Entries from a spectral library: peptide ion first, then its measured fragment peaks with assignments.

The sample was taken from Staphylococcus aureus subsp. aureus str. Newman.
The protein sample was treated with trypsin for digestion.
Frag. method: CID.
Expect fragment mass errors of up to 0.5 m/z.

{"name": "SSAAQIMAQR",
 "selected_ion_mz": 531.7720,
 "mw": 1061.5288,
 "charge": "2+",
 "mz_array": [175.12, 228.06, 246.11, 303.23, 317.10, 374.13, 409.33, 427.29, 436.32, 444.97, 446.37, 470.38, 472.42, 505.22, 508.52, 513.16, 514.02, 514.72, 515.46, 522.58, 523.22, 540.29, 541.32, 558.27, 564.80, 590.43, 618.33, 654.56, 671.40, 683.94, 689.27, 705.53, 742.35, 746.46, 760.42, 762.73, 763.60, 778.33, 817.44, 888.43],
 "intensity_array": [9, 14, 10, 16, 20, 70, 6, 8, 10, 45, 9, 10, 6, 100, 7, 16, 19, 9, 6, 81, 31, 17, 10, 37, 8, 8, 74, 6, 8, 9, 41, 9, 6, 65, 9, 13, 7, 6, 30, 26],
 "ion": ["y1 or b2", "b3-H2O", "b3", "y2", "b4", "y3", "y7 2+", "", "", "y8 2+", "", "", "", "y4", "", "", "", "", "", "prec-H2O 2+", "", "b6-H2O", "", "b6", "", "", "y5", "", "b7-H2O", "", "b7", "", "b8-H2O", "y6", "b8", "", "", "", "y7", "y8 or b9"]}
P(correct): 99%